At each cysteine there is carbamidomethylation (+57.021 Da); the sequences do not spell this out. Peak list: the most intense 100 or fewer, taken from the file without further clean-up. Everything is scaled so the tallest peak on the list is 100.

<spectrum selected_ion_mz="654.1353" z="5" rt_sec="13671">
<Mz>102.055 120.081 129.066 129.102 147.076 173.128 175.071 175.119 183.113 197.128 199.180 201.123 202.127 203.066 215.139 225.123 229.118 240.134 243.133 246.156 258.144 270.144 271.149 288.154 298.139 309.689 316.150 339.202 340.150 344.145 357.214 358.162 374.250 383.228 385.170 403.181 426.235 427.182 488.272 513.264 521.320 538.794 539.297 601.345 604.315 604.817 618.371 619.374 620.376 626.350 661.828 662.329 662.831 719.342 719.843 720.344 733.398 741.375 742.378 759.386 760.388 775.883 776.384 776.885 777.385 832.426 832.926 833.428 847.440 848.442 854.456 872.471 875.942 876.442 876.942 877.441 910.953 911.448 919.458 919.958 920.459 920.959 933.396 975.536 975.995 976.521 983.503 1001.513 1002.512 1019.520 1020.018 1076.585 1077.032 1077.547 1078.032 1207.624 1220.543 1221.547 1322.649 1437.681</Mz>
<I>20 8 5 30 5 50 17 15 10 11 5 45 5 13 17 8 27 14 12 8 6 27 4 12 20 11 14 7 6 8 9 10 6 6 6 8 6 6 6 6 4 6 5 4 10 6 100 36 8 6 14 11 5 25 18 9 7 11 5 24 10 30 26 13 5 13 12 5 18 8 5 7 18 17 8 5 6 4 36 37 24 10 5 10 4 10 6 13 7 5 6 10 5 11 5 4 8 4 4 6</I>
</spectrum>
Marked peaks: 175.12 is y1; 246.16 is y2; 374.25 is y3; 521.32 is y4; 618.37 is y5; 309.69 is y5(2+); 733.40 is y6; 847.44 is y7; 975.54 is y8; 488.27 is y8(2+); 1076.59 is y9; 538.79 is y9(2+); 1207.62 is y10; 604.32 is y10(2+); 1322.65 is y11; 661.83 is y11(2+); 1437.68 is y12; 719.34 is y12(2+); 775.88 is y13(2+); 832.43 is y14(2+); 875.94 is y15(2+); 919.46 is y16(2+); 976.00 is y17(2+); 1019.52 is y18(2+); 1077.03 is y19(2+); 258.14 is b2; 357.21 is b3; 759.39 is b7; 872.47 is b8; 1001.51 is b9; 601.35 is y5-17; 910.95 is y16-17(2+); 240.13 is b2-18; 339.20 is b3-18; 426.24 is b4-18; 513.26 is b5-18; 626.35 is b6-18; 741.38 is b7-18; 854.46 is b8-18; 983.50 is b9-18; 102.06 is a1; 147.08 is internal SS-28; 173.13 is internal SI-28; 175.07 is internal SS; 183.11 is internal SI-18; 201.12 is internal SI; 203.07 is internal DS; 215.14 is internal LE-28; 225.12 is internal LE-18; 229.12 is internal ID; 243.13 is internal LE; 270.14 is internal SSI-18; 288.15 is internal SSI; 298.14 is internal SID-18; 316.15 is internal SID; 340.15 is internal DLE-18; 344.15 is internal LDD; 358.16 is internal DLE; 403.18 is internal SSID; 120.08 is imm F; 202.13 is internal SI iso1; 271.15 is internal SSI-18 iso1; 539.30 is y9(2+) iso1; 604.82 is y10(2+) iso1; 619.37 is y5 iso1; 620.38 is y5 iso2; 662.33 is y11(2+) iso1; 662.83 is y11(2+) iso2; 719.84 is y12(2+) iso1; 720.34 is y12(2+) iso2; 742.38 is b7-18 iso1; 760.39 is b7 iso1; 776.38 is y13(2+) iso1; 776.89 is y13(2+) iso2; 777.39 is y13(2+) iso3; 832.93 is y14(2+) iso1; 833.43 is y14(2+) iso2; 848.44 is y7 iso1; 876.44 is y15(2+) iso1; 876.94 is y15(2+) iso2; 877.44 is y15(2+) iso3; 911.45 is y16-17(2+) iso1; 919.96 is y16(2+) iso1; 920.46 is y16(2+) iso2; 920.96 is y16(2+) iso3; 1002.51 is b9 iso1; 1020.02 is y18(2+) iso1
ID: EKVSSIDLEIDSLSSLLDDMTKNDPFKAR (almost certain, 99%)
Mods: none; Monoisotopic mass: 3265.6388 Da; Mass error: +0.4 ppm; Share of listed intensity explained: 91%; Bonds covered: 24 of 28; Source protein: Zyxin (ZYX, Q15942); Position in protein: 139-167

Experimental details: The sample analysed here came from Homo sapiens. Sample conditions: material: peripheral blood mononuclear cells; treatment: untreated control; extract: nuclear proteins; method: Q Exactive LC-MS/MS. Digest: trypsin. MS/MS fragmentation: HCD.